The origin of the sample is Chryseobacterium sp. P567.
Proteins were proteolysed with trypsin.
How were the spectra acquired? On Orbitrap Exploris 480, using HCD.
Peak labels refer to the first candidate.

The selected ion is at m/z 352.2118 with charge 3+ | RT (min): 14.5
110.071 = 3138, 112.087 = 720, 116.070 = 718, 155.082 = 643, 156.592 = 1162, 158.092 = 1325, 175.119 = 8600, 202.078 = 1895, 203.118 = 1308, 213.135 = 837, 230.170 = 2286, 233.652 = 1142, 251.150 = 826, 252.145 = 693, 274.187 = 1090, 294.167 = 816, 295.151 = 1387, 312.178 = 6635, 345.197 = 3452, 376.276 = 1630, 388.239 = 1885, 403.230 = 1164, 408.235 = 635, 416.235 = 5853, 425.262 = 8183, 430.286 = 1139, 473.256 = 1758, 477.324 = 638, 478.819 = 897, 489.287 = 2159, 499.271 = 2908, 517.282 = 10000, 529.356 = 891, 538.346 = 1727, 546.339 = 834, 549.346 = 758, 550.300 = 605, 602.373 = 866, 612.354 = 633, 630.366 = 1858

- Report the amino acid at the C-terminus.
  Arginine, symbol R.

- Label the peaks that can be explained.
    175.119 y1 +R
  312.178 y2 +H
  156.592 y2++
  425.262 y3 +I
  213.135 y3++
  538.346 y4 +I
  345.197 b1 +(tmt)-D
  416.235 b2 +A
  517.282 b3 +T
  630.366 b4 +I
  158.092 y1-NH3
  294.167 y2-H2O
  295.151 y2-NH3
  408.235 y3-NH3
  499.271 b3-H2O
  612.354 b4-H2O
  388.239 a2
  489.287 a3
  602.373 a4
  251.150 internal IH
  110.071 imm. H
  112.087 imm. R-NH3
  230.170 tag ion

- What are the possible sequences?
  (tmt)-DATIIHR
Est. probability: 99%

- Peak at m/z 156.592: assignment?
  The ion observed at m/z 156.592 is y2++. It represents the last 2 residues (HR), charge 2+.

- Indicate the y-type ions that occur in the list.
  y1, y2, y3 and y4.